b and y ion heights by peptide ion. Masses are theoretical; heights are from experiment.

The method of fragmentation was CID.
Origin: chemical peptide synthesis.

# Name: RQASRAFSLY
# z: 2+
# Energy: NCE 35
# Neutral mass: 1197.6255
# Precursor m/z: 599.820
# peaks
182.0812|11 = y1
285.1670|4 = b2
295.1652|10 = y2
335.6908|5 = b6 2+
356.2041|5 = b3
378.7056|2 = y6 2+
382.1973|2 = y3
409.2250|9 = b7 2+
422.2216|5 = y7 2+
443.2361|16 = b4
452.7410|34 = b8 2+
457.7402|5 = y8 2+
509.2831|100 = b9 2+
521.7695|2 = y9 2+
529.2657|2 = y4
756.4039|4 = y6
817.4427|4 = b7
843.4359|7 = y7
904.4748|2 = b8
914.4730|21 = y8
1017.5588|8 = b9
1042.5316|38 = y9

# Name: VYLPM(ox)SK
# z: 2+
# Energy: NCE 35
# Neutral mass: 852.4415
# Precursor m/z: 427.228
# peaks
263.1390|57 = b2
296.1622|2 = y5 2+
376.2231|28 = b3
377.6938|6 = y6 2+
478.2330|57 = y4
591.3171|100 = y5
754.3804|9 = y6

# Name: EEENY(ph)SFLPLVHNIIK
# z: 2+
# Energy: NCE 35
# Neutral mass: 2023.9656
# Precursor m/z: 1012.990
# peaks
487.3239|3 = y4
624.3828|12 = y5
723.4512|7 = y6
745.2076|2 = b5
762.4047|4 = y12 2+
819.4262|11 = y13 2+
832.2397|2 = b6
836.5353|4 = y7
883.3953|4 = b14 2+
933.5880|100 = y8
939.9373|7 = b15 2+
948.4688|3 = y15 2+
979.3081|3 = b7
1046.6721|17 = y9
1092.3921|11 = b8
1193.7405|5 = y10
1280.7725|10 = y11
1302.5289|2 = b10
1401.5974|3 = b11
1523.8021|1 = y12
1538.6562|1 = b12
1765.7833|1 = b14

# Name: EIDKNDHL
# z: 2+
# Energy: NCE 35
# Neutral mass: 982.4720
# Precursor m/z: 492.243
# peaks
269.1608|15 = y2
313.6665|15 = y5 2+
371.1799|15 = y6 2+
426.6960|100 = b7 2+
427.7220|15 = y7 2+
498.2307|8 = y4
626.3256|8 = y5
741.3526|38 = y6
854.4366|15 = y7